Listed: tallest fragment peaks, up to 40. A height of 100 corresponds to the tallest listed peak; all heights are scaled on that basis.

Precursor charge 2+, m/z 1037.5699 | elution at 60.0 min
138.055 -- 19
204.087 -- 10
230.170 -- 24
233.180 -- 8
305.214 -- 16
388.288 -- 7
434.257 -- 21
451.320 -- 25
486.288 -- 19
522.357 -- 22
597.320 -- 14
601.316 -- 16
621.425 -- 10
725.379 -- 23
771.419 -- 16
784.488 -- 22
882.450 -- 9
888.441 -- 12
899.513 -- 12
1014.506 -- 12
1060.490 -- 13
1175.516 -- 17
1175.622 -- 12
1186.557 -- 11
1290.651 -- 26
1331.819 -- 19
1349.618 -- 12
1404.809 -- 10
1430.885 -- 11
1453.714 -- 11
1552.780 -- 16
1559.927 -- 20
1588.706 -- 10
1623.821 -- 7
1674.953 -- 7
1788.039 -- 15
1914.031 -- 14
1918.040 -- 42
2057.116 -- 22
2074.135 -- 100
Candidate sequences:
  NGDLDEVK(tmtpro)DYVAK(tmtpro) (0.99)
Monoisotopic mass: 2073.1239 Da
Precursor mass error: +0.6 ppm
Source protein: Myotrophin (Mtpn, P62775)
Taxon: Rattus norvegicus
Precursor neutral mass: 2073.125 Da
Identified fragments: tag ion = 305.214, y1 = 451.320, y2 = 522.357, y3 = 621.425, y4 = 784.488, y5 = 899.513, b8 = 1175.622, b9 = 1290.651, y6 = 1331.819, y7 = 1430.885, b10 = 1453.714, b11 = 1552.780, y8 = 1559.927, b12 = 1623.821, y9 = 1674.953, y10 = 1788.039, precursor = 2074.135

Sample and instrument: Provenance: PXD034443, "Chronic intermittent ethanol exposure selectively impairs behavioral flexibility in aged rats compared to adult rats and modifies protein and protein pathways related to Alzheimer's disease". Source species: Rattus norvegicus. Experimental condition: material: hippocampus; time: young adult (8 weeks old at start); tmt mix: ethanol gavage and water gavage rats; fraction: 15. The peptides result from digestion with trypsin. Instrument of acquisition: Q Exactive HF.